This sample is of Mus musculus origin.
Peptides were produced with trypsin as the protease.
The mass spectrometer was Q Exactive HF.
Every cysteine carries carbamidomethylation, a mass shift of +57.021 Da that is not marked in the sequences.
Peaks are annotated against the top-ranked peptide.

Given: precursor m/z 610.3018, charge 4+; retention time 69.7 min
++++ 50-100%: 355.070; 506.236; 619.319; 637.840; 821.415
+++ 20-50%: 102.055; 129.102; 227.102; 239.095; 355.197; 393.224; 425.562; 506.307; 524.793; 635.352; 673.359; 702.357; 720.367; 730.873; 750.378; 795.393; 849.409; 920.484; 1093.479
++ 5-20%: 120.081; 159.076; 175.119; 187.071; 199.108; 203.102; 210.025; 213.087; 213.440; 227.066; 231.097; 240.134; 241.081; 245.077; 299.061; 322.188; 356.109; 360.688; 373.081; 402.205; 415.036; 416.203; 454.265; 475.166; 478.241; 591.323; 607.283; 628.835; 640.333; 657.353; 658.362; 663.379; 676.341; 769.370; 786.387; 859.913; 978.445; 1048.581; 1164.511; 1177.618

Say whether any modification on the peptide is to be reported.
No reportable modification.

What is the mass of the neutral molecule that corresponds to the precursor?
M = (m/z − 1.00728) × 4 = 2437.178 Da.

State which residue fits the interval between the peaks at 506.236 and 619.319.
The spacing comes out at 113.083. That corresponds to leucine or isoleucine (L/I), residue mass 113.084.

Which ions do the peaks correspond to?
175.119 y1+, 322.188 y2+, 393.224 y3+, 506.307 y4+, 635.352 y5+, 750.378 y6+, 821.415 y7+, 920.484 y8+, 1048.581 y9+, 524.793 y9++, 1177.618 y10+, 637.840 y11++, 425.562 y11+++, 673.359 y12++, 730.873 y13++, 795.393 y14++, 859.913 y15++, 506.236 b4+, 619.319 b5+, 720.367 b6+, 360.688 b6++, 849.409 b7+, 978.445 b8+, 1093.479 b9+, 1164.511 b10+, 402.205 y7-H2O++, 628.835 y11-H2O++, 786.387 y14-H2O++, 702.357 b6-H2O+, 416.203 b7-H2O++, 478.241 a4+, 591.323 a5+, 159.076 int. DA-CO, 187.071 int. DA, 199.108 int. PE-CO, 203.102 int. TE-CO, 213.087 int. TE-H2O, 227.066 int. ED-H2O, 227.102 int. PE, 231.097 int. TE, 245.077 int. ED, 355.197 int. PEK, 454.265 int. PEKV, 475.166 int. TEED, 640.333 int. PEKVAD, 102.055 imm. E, 120.081 imm. F

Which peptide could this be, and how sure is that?
GRYEITEEDAPEKVADEIAFR
Chance of being right: 99%

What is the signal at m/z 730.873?
The m/z 730.873 peak is y13++, meaning the last 13 residues (DAPEKVADEIAFR), charge 2+.